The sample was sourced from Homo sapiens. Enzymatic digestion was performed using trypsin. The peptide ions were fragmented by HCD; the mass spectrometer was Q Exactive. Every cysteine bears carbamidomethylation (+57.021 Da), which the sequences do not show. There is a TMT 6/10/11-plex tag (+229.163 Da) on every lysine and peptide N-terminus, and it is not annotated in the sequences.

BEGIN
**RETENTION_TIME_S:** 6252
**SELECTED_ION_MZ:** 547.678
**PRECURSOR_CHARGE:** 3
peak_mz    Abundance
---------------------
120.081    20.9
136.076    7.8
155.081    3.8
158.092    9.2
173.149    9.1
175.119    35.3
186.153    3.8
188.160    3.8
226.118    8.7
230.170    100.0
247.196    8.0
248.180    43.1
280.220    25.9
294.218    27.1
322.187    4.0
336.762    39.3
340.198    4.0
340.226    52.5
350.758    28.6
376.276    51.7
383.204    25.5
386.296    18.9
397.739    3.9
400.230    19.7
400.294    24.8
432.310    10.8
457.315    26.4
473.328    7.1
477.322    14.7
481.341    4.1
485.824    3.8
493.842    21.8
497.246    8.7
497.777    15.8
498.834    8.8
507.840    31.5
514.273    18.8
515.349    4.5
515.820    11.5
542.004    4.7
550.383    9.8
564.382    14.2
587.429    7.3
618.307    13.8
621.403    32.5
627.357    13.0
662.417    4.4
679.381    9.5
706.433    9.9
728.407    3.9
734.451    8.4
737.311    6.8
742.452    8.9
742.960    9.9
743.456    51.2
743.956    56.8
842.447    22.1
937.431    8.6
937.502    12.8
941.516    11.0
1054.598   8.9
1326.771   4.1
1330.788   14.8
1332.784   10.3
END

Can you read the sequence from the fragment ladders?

With a charge of 3+, the precursor at m/z 547.678 amounts to 1640.012 Da as a neutral molecule.

y series, read from the C-terminus, starting from water plus a proton (19.018):
y1 175.119: +156.101 = R
y 400.230: +225.111 = maybe P + Q; order not shown
y 514.273: +114.043 = N
y 627.357: +113.084 = L/I
y 728.407: +101.050 = T
y 842.447: +114.040 = N
y 941.516: +99.069 = V
y 1054.598: +113.082 = L/I
Between the last y ion and the whole peptide (MH+): 586.42 = K(+229.16) with the terminal +229.16

The steps fix KLVNTLN[225.111 Da]R, where a mass stands for residues that they leave open. L = Leu or Ile.

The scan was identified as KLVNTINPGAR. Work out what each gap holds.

PGA weighs 225.111, for the gap of 225.111.
The peptide's calculated mass is 1640.014 Da.

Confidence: 99%
Assigned peaks: 158.092 y1-NH3 | 175.119 y1 | 226.118 int(PGA) | 230.170 cleaved tag | 294.218 b1²⁺ | 350.758 b2²⁺ | 383.204 y4-NH3 | 400.230 y4 | 400.294 b3²⁺ | 457.315 b4²⁺ | 497.246 y5-NH3 | 498.834 b5-H2O²⁺ | 507.840 b5²⁺ | 514.273 y5 | 542.004 precursor-NH3³⁺ | 564.382 b6²⁺ | 587.429 b1 | 621.403 b7²⁺ | 627.357 y6 | 728.407 y7 | 842.447 y8 | 941.516 y9 | 1054.598 y10